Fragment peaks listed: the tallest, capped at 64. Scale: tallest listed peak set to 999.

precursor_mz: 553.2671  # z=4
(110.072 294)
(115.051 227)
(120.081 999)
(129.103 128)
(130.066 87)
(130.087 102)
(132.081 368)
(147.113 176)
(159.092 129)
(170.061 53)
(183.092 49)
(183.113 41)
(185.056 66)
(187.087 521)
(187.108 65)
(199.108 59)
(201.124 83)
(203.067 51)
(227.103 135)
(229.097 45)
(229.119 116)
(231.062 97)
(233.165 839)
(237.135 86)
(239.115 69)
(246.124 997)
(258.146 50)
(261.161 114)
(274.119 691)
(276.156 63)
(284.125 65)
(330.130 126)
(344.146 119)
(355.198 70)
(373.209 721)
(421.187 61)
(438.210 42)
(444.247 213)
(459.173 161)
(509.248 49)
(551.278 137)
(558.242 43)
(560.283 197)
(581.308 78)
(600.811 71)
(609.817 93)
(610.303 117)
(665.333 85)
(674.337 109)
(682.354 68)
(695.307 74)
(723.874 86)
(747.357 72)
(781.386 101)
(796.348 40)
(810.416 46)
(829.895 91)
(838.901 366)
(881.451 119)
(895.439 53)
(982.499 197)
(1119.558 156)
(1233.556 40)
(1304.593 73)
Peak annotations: y1 (147.113), y2 (276.156), y3 (373.209), y3(2+) (187.108), y4 (444.247), y5 (581.308), y6 (682.354), y7 (810.416), y8 (881.451), y9 (982.499), y10 (1119.558), y10(2+) (560.283), y11(2+) (609.817), y12(2+) (674.337), y13(2+) (723.874), y14(2+) (781.386), y15(2+) (838.901), y16(2+) (895.439), b2 (274.119), b3 (421.187), y1-18 (129.103), y1-17 (130.087), y2-18 (258.146), y3-18 (355.198), y6-17 (665.333), y10-18(2+) (551.278), y11-18(2+) (600.811), y15-18(2+) (829.895), a2 (246.124), int PE-28 (199.108), int ID-28 (201.124), int DD-28 (203.067), int PE (227.103), int ID (229.119), int DD (231.062), int FI-28 (233.165), int VH (237.135), int HT (239.115), int FI (261.161), int DDV (330.130), int IDD (344.146), int HTAQ (438.210), int DDVE (459.173), immonium H (110.072), immonium F (120.081), immonium W (159.092)
Plausible peptides: {"SWFIDDVEVHTAQTHAPEK": 0.90}
PTMs: none
Chemical formula: C99H144N26O32
Monoisotopic mass: 2209.0440 Da
Mass error: -2.1 ppm
Intensity explained: 81%
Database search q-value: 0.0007
Measured neutral mass: 2209.039 Da
Termini: one end was not made by the enzyme
Stretches of unproven order: S1-W2

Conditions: The biological material was derived from Homo sapiens. Protein cleavage by trypsin. Fragmentation by HCD; spectra measured on Q Exactive.